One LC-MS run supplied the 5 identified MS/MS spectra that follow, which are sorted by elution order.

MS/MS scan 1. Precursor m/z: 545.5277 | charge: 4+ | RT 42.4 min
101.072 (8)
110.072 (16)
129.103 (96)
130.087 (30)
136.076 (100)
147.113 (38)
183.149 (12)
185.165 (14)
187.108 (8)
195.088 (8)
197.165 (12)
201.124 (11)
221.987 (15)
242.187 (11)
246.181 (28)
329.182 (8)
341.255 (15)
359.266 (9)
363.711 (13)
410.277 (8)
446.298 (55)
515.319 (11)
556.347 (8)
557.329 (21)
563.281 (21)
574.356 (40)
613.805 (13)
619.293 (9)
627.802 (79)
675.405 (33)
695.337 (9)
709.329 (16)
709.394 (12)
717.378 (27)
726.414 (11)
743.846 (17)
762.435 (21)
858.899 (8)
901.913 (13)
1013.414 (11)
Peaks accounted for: y1 147.113 | y2 246.181 | y3 359.266 | y4 446.298 | y5 574.356 | y6 675.405 | y7 762.435 | b2 242.187 | b3 341.255 | b5 515.319 | b7 717.378 | b11^2 563.281 | b12^2 627.802 | b13^2 709.329 | y1-H2O 129.103 | y1-NH3 130.087 | y5-H2O 556.347 | y5-NH3 557.329 | b4-H2O 410.277 | b12-NH3^2 619.293 | b14-H2O^2 743.846 | b17-H2O^2 901.913 | int VS 187.108 | int GH 195.088 | int SL 201.124 | int QSL 329.182 | imm Q 101.072 | imm H 110.072 | imm Y 136.076
Rank 1: KIVSSSDVGHDEYSTQSLVK
Estimated confidence: firm, 99%
PTMs: none
Bonds covered: 13 of 19
Organism: Homo sapiens
Observed mass: 2178.082 Da

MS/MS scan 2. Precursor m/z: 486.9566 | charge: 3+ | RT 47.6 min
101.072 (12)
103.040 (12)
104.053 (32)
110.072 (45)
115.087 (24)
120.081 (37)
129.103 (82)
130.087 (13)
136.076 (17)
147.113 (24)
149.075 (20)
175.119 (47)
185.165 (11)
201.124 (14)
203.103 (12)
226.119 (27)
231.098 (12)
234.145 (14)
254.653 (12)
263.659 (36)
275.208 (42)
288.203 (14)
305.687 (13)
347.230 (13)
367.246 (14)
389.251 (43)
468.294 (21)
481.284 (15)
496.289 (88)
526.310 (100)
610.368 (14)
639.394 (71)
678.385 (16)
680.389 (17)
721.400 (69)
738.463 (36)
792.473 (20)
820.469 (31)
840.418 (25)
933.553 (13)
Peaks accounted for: y1 175.119 | y2 288.203 | y3 389.251 | y4 526.310 | y4^2 263.659 | y5 639.394 | y6 738.463 | b3 367.246 | b4 496.289 | b6 721.400 | b7 820.469 | b8 933.553 | y4-H2O^2 254.653 | a4 468.294 | a7 792.473 | prec-NH3^3 481.284 | int PQ 226.119 | imm Q 101.072 | imm H 110.072
Rank 1: RPLEPQVLHTLR
Estimated confidence: firm, 99%
PTMs: none
Bonds covered: 8 of 11
Organism: Homo sapiens
Observed mass: 1457.848 Da

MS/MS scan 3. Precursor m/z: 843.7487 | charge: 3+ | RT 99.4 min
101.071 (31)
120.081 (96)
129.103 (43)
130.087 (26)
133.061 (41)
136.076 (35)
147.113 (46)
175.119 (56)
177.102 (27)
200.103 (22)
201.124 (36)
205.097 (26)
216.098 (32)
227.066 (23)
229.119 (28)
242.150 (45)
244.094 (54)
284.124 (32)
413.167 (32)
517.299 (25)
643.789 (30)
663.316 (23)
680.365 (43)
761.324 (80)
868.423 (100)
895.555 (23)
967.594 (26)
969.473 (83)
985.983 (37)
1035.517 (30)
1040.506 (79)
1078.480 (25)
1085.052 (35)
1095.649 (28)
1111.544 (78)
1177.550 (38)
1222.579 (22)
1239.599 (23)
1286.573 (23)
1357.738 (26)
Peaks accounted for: y1 147.113 | y4 517.299 | y5 680.365 | y7 868.423 | y8 969.473 | y9 1040.506 | y10 1111.544 | y11 1239.599 | b2 205.097 | b13 1078.480 | b14 1177.550 | y1-H2O 129.103 | y1-NH3 130.087 | y11-NH3 1222.579 | a2 177.102 | int QA 200.103 | int SGA 216.098 | int LQ 242.150 | imm Q 101.071 | imm F 120.081 | imm Y 136.076
Rank 1: GFSSSGPAATSGAVLQAATGMYEQLK
Estimated confidence: good, 90%
PTMs: none
Bonds covered: 11 of 25
Organism: Homo sapiens
Observed mass: 2528.224 Da

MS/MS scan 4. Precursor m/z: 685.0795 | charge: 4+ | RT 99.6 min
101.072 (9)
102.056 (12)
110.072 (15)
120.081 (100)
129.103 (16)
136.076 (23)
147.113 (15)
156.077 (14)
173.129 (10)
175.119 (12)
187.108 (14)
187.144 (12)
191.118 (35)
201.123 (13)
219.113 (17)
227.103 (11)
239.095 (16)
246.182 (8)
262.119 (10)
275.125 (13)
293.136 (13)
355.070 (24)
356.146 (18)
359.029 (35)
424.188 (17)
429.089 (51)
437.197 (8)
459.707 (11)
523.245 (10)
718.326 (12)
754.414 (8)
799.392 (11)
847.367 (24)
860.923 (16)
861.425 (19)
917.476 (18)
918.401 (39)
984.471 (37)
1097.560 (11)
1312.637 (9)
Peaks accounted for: y1 156.077 | y2 293.136 | y4 523.245 | y6 799.392 | y8 984.471 | y9 1097.560 | y11 1312.637 | y15^2 860.923 | b6 718.326 | b7 847.367 | b7^2 424.188 | b8 918.401 | b8^2 459.707 | y2-H2O 275.125 | int GGF 262.119 | imm Q 101.072 | imm E 102.056 | imm H 110.072 | imm F 120.081 | imm Y 136.076 | y15^2 13C 861.425
Rank 1: FRQDGNEAVGGFFSQIGQLYMVHH
Estimated confidence: good, 90%
PTMs: none
Bonds covered: 11 of 23
Organism: Homo sapiens
Observed mass: 2736.289 Da

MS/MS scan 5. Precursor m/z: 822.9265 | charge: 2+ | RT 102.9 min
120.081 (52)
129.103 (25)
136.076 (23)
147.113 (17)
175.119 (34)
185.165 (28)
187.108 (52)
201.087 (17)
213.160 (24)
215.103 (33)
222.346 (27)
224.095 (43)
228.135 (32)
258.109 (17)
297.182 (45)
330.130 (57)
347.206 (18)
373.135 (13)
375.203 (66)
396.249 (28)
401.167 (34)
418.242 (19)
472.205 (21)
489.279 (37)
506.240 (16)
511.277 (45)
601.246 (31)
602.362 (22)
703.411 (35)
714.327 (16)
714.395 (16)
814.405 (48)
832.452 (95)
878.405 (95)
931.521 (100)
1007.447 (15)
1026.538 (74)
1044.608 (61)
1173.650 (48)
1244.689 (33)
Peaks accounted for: y1 175.119 | y3 347.206 | y4 418.242 | y5 489.279 | y6 602.362 | y7 703.411 | y8 832.452 | y9 931.521 | y10 1044.608 | y11 1173.650 | y12 1244.689 | b2 215.103 | b3 330.130 | b4 401.167 | b5 472.205 | b6 601.246 | b7 714.327 | a2 187.108 | prec-NH3^2 814.405 | int LV-CO 185.165 | int AE 201.087 | int LV 213.160 | int DAA 258.109
Rank 1: N[Deamidated]VDAAELVETIAATAR
Estimated confidence: firm, 99%
PTMs: deamidation on N1
Bonds covered: 13 of 15
Organism: Homo sapiens
Observed mass: 1643.838 Da

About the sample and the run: The sample was taken from Homo sapiens. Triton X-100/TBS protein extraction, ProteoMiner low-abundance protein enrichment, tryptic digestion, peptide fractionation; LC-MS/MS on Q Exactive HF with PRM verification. Conditions of this sample: material: bladder tissue; method: LC-MS/MS, Q Exactive HF. Tandem mass spectra were obtained by HCD.